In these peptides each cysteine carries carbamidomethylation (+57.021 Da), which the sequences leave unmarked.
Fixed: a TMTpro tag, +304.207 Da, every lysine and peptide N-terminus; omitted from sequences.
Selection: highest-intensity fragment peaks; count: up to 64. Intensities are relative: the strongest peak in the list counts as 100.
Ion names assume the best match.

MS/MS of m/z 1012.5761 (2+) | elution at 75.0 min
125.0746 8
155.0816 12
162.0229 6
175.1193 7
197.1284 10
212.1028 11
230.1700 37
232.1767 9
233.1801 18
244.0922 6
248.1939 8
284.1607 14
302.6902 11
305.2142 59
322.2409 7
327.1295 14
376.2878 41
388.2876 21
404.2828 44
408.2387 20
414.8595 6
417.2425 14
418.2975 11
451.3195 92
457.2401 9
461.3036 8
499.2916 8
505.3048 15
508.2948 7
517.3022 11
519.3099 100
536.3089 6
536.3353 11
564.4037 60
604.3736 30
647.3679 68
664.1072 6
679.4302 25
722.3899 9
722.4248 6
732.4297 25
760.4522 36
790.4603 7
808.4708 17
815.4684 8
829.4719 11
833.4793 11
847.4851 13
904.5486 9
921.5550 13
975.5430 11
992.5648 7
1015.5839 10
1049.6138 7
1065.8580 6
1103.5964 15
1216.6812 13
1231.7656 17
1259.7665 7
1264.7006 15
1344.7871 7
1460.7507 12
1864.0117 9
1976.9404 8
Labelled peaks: 451.3195 = y(1), 564.4037 = y(2), 679.4302 = y(3), 808.4708 = y(4), 921.5550 = y(5), 1049.6138 = y(6), 1264.7006 = y(8), 404.2828 = b(1), 519.3099 = b(2), 647.3679 = b(3), 760.4522 = b(4), 847.4851 = b(5), 975.5430 = b(6), 1103.5964 = b(7), 1216.6812 = b(8), 1460.7507 = b(10), 790.4603 = y(4)-H2O, 829.4719 = b(5)-H2O, 376.2878 = a(1), 244.0922 = internal DQ, 457.2401 = internal QLSQ, 305.2142 = whole tag
Call: VDQLSQQLEDLK, probability 99%
Molecular formula: C76[13C]14H152N18[15N]4O29
Calculated monoisotopic mass: 2023.1447 Da
Intensity explained: 58%
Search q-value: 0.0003
Precursor neutral mass: 2023.138 Da

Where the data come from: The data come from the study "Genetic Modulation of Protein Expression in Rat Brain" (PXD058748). Sample organism: Rattus norvegicus. Sample conditions: material: whole brain. Proteins were digested with trypsin. The mass spectrometer used was Orbitrap Fusion, with HCD as the fragmentation method.